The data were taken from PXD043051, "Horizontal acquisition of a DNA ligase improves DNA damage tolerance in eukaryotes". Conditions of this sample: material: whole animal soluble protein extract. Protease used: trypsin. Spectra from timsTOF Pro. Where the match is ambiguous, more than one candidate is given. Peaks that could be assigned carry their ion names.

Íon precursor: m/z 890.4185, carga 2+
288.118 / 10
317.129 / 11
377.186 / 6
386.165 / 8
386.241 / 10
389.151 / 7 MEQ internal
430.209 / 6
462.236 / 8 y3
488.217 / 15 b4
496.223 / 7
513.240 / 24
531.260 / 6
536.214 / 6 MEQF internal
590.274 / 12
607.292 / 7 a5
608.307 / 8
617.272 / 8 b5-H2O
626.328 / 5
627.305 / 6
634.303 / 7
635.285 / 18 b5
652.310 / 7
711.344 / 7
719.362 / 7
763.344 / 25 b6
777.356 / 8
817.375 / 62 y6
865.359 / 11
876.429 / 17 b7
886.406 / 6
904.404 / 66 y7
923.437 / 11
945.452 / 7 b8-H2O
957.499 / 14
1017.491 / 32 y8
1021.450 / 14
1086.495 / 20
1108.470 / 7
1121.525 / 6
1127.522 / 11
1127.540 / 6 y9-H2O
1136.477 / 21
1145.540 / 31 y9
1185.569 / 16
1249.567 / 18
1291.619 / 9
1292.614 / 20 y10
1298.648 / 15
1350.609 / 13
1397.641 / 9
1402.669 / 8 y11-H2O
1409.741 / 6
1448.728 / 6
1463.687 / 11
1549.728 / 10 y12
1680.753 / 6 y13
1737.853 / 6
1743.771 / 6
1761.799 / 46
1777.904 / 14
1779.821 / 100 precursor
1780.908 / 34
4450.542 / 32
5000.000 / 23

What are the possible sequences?
VMEQFQLSPEEWEK - 0.99

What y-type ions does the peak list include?
y3, y6, y7, y8, y9, y10, y12 and y13.

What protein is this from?
FERM domain-containing protein (BJG266_LOCUS33518, A0A815FEV9, Adineta steineri), residues 148 to 161 (not unique: other genes encoding it, 1).

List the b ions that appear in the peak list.
b4, b5, b6 and b7.

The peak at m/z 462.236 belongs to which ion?
That's y3 at m/z 462.236, in other words the last 3 residues (WEK), charge 1+.